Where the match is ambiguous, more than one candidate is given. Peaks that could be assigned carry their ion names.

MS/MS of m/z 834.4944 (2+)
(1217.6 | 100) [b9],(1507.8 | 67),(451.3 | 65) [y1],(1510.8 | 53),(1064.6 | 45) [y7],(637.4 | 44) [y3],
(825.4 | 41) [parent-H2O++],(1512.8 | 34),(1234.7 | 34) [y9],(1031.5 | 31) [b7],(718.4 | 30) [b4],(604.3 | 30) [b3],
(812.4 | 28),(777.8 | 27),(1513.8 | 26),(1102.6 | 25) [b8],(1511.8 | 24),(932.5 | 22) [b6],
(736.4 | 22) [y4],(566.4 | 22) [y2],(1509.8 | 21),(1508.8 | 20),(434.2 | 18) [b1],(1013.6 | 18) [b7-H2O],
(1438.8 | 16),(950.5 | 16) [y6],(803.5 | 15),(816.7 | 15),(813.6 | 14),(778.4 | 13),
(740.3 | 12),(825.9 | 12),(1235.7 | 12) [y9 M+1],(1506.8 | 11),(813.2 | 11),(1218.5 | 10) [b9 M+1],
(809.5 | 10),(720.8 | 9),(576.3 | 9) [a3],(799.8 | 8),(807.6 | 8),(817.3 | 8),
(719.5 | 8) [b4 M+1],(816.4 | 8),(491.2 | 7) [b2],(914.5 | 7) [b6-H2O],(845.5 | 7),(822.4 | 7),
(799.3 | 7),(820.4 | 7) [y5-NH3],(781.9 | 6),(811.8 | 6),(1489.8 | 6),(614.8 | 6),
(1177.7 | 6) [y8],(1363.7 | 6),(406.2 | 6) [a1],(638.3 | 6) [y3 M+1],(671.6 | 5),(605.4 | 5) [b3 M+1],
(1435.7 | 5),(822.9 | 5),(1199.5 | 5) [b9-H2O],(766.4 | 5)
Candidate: [TMTpro]-EGINLTVADK[TMTpro]
Chance of being right: 0.99
Mods: a TMTpro tag on the N-terminus and a TMTpro tag on K10
Monoisotopic mass: 1666.9751 Da
Matched intensity: 54%
Backbone bonds with an ion: 8 of 9
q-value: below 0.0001
Neutral mass: 1666.974 Da
Residues the ladder does not order: L5-T6

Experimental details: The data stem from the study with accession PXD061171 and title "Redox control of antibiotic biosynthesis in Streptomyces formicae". The sample originates from Streptomyces formicae. Sample conditions: material: whole-cell biomass; medium: SFM agar; time: 5 days growth. Cleavage enzyme: trypsin. Spectra were acquired by CID fragmentation; the instrument was Orbitrap Eclipse. The fragment scans are low resolution (about ±0.5 m/z).